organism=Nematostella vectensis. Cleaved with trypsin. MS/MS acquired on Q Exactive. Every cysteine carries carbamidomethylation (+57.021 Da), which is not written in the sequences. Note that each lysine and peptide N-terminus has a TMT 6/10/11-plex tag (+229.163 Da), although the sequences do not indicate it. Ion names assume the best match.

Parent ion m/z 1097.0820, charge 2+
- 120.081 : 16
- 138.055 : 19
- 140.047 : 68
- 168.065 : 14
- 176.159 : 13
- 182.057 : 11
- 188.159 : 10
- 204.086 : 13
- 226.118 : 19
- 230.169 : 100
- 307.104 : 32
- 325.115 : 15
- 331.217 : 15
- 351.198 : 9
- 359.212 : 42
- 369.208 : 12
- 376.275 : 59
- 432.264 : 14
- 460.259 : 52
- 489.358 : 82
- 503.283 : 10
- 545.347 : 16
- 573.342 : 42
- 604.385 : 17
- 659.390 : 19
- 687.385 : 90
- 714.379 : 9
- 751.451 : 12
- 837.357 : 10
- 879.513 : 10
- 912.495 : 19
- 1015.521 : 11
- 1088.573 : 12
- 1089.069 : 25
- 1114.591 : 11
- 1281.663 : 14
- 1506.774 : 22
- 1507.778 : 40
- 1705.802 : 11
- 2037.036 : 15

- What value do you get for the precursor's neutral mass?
  Multiplying (m/z − 1.00728) by 2 gives a neutral mass of 2192.149 Da.

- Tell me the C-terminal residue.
  Lysine, K.

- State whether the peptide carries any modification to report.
  None to report.

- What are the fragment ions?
  376.275 y1
489.358 y2
604.385 y3
751.451 y4
879.513 y5
1281.663 y8
1506.774 y10
359.212 b1
460.259 b2
573.342 b3
687.385 b4
912.495 b6
331.217 a1
432.264 a2
545.347 a3
659.390 a4
1088.573 precursor-NH3(2+)
226.118 internal-PQ
120.081 imm(F)
230.169 intact tag
1089.069 precursor-NH3(2+) isotope

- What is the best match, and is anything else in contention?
  ETLNPQWSEQFDLK (prob. 99%)

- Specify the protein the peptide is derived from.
  C2 domain-containing protein (NEMVEDRAFT_v1g91324, A7RS41), residues 198 to 211.

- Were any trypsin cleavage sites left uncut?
  Missed cleavages: none.